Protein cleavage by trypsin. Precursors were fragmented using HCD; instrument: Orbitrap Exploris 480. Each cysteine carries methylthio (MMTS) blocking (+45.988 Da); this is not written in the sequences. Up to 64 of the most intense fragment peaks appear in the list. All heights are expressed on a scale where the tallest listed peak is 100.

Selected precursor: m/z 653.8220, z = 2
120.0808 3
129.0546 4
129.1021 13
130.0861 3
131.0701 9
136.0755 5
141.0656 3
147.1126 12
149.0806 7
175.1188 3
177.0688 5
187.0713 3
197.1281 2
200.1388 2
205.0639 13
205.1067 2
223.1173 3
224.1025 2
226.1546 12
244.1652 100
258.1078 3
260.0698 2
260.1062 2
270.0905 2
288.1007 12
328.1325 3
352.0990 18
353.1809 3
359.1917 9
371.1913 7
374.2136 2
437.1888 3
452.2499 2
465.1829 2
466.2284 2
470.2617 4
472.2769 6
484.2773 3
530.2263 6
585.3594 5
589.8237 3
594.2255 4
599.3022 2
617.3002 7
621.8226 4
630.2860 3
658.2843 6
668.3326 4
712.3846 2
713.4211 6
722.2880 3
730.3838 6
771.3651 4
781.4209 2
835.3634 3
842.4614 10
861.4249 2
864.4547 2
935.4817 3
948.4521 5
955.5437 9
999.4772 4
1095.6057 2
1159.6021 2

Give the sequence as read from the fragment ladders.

For precursor m/z 653.8220 and charge 2+: neutral mass 1305.629 Da.

Take water plus a proton (19.018) as the start and read the y series from the C-terminus:
y1 147.1126: +128.0948 = K
y2 244.1652: +97.0526 = P
y3 359.1917: +115.0265 = D
y4 472.2769: +113.0852 = L/I
y5 585.3594: +113.0825 = L/I
y6 713.4211: +128.0617 = Q
y7 842.4614: +129.0403 = E
y8 955.5437: +113.0823 = L/I
y10 1159.6021: +204.0584 = a gap that may be G + M(+15.99) (this step gives no order)
What is left from the last y ion to MH+: 147.03 = M(+15.99)

The b ions, taken from the N-terminus, build up from a proton (1.007):
b2 205.0639: +204.0566 = a gap that may be G + M(+15.99) (this step gives no order)
b3 352.0990: +147.0351 = M(+15.99)
b4 465.1829: +113.0839 = L/I
b5 594.2255: +129.0426 = E
b6 722.2880: +128.0625 = Q
b7 835.3634: +113.0754 = L/I
b8 948.4521: +113.0887 = L/I
Last b ion to MH+ minus water: 340.17 = a gap, not read here

Between the cleavages of b 205.0639 and y 1159.6021, by the precursor mass: 57.02 = G

With a calculated mass of 1305.631 Da, M[+15.9949]GM[+15.9949]LEQIIDPK is the matched peptide. Caveat: nothing in these steps tells L from I.

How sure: confident, 99%
Annotated peaks:
244.1652 y2
352.0990 b3
205.0639 b2
129.1021 y1-H2O
226.1546 y2-H2O
147.1126 y1
288.1007 b3-CH4SO
842.4614 y7
359.1917 y3
955.5437 y8
371.1913 int LEQ
713.4211 y6
472.2769 y4
530.2263 b5-CH4SO
658.2843 b6-CH4SO
585.3594 y5
948.4521 b8
177.0688 a2
621.8226 prec-CH4SO²⁺
594.2255 b5
999.4772 b9-CH4SO
771.3651 b7-CH4SO
470.2617 int QIID
258.1078 int EQ
835.3634 b7
353.1809 int LEQ-H2O
722.2880 b6
437.1888 a4
484.2773 int LEQI
141.0656 b2-CH4SO
130.0861 y1-NH3
465.1829 b4
1159.6021 y10
1095.6057 y10-CH4SO